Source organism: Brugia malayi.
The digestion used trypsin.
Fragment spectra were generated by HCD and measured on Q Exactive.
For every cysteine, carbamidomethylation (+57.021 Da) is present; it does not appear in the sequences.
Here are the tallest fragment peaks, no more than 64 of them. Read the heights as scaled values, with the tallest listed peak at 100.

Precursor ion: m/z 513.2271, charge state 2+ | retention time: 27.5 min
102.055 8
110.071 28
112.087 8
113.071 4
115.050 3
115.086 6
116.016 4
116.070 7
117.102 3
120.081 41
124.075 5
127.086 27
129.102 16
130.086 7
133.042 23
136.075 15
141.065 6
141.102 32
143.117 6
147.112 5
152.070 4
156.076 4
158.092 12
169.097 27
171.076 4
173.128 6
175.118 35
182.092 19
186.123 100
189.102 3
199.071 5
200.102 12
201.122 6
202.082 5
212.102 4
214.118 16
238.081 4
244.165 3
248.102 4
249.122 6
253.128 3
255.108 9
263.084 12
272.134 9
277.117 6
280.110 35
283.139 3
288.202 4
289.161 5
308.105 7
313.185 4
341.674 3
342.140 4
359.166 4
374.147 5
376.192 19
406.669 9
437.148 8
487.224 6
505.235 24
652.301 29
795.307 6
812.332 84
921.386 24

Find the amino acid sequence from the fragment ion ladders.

Neutral mass 1024.440 Da (precursor m/z 513.2271, 2+).

y series, C-terminal residue first, counted from water plus a proton (19.018):
y1 175.118: +156.100 = R
y2 289.161: +114.043 = N
y3 376.192: +87.031 = S
y4 505.235: +129.043 = E
y5 652.301: +147.066 = F
y6 812.332: +160.031 = C(+57.02)
From the last y ion to the whole peptide (MH+): 213.11 = maybe G + R, or N + V; order not shown

b ions: N-terminus first, starting mass one proton (1.007):
b2 214.118: +213.111 = maybe G + R, or N + V; order not shown
b3 374.147: +160.029 = C(+57.02)

So far the sequence reads [213.111]CFESNR, with masses in place of the unread parts.

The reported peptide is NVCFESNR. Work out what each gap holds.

The gap of 213.111 is NV, calculated 213.111.
Total: 1024.440 Da calculated, 1024.440 Da from the precursor.

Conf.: high
Peak annotations:
  175.118 y1
  289.161 y2
  376.192 y3
  505.235 y4
  652.301 y5
  812.332 y6
  406.669 y6++
  214.118 b2
  374.147 b3
  158.092 y1-NH3
  272.134 y2-NH3
  359.166 y3-NH3
  487.224 y4-H2O
  795.307 y6-NH3
  186.123 a2
  202.082 int. SN
  249.122 int. FE-CO
  277.117 int. FE
  280.110 int. CF-CO
  308.105 int. CF
  437.148 int. CFE
  102.055 Imm-E
  112.087 Imm-R-NH3
  120.081 Imm-F
  133.042 Imm-C(cam)